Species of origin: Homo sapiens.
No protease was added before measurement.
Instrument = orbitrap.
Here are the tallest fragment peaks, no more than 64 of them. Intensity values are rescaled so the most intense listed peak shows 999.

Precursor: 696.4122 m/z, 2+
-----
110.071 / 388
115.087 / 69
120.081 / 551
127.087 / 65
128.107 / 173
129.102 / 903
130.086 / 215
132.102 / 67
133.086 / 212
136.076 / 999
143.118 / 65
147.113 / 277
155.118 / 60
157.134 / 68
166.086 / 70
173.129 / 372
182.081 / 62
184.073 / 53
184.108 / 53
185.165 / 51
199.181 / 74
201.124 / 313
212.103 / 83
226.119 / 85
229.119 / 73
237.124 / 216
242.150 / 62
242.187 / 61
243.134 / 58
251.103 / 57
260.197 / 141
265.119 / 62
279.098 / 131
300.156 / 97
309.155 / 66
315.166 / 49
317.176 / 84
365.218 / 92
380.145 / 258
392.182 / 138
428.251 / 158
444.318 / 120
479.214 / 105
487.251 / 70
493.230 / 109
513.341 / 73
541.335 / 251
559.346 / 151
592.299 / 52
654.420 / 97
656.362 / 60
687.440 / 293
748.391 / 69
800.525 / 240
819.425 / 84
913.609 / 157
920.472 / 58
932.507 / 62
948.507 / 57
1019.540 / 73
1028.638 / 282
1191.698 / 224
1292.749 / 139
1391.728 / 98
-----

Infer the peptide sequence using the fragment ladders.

Neutral mass 1390.810 Da (precursor m/z 696.4122, 2+).

y series, C-terminal residue first, counted from water plus a proton (19.018):
y1 147.113: +128.095 = K
y2 260.197: +113.084 = L/I
y4 444.318: +184.121 = a gap that may be A + L/I (this step gives no order)
y5 559.346: +115.028 = D
y6 687.440: +128.094 = K
y7 800.525: +113.085 = L/I
y8 913.609: +113.084 = L/I
y9 1028.638: +115.029 = D
y10 1191.698: +163.060 = Y
y11 1292.749: +101.051 = T
From the last y ion to the whole peptide (MH+): 99.07 = V

From the N-terminus, the b series, with one proton (1.007) as its origin:
b2 201.124: +200.117 = a gap that may be L/I + S, or T + V (this step gives no order)
b4 479.214: +278.090 = a gap that may be D + Y, or F + M, or M + M(+15.99) (this step gives no order)
b5 592.299: +113.085 = L/I
b? 948.507: +356.208 = residues not identified by this step
b? 1019.540: +71.033 = A
The gap from the last b ion to the whole peptide (MH+, less water) is 354.27, which corresponds to residues not identified by this step

Between the cleavages of b 1019.540 and y 260.197, by the precursor mass: 113.09 = L/I

With a calculated mass of 1390.807 Da, VTYDLIKDALLK is the matched peptide. Telling L from I takes more than these masses.

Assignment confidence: 0.99
What each peak is: 147.113 = y1, 260.197 = y2, 444.318 = y4, 559.346 = y5, 687.440 = y6, 800.525 = y7, 913.609 = y8, 1028.638 = y9, 1191.698 = y10, 1292.749 = y11, 201.124 = b2, 479.214 = b4, 592.299 = b5, 948.507 = b8, 1019.540 = b9, 129.102 = y1-H2O, 130.086 = y1-NH3, 242.187 = y2-H2O, 541.335 = y5-H2O, 173.129 = a2, 229.119 = internal-DL, 237.124 = internal-TY-CO, 251.103 = internal-YD-CO, 265.119 = internal-TY, 279.098 = internal-YD, 300.156 = internal-DAL, 315.166 = internal-KDA, 380.145 = internal-TYD, 392.182 = internal-YDL, 428.251 = internal-IKDA, 493.230 = internal-TYDL, 136.076 = imm Y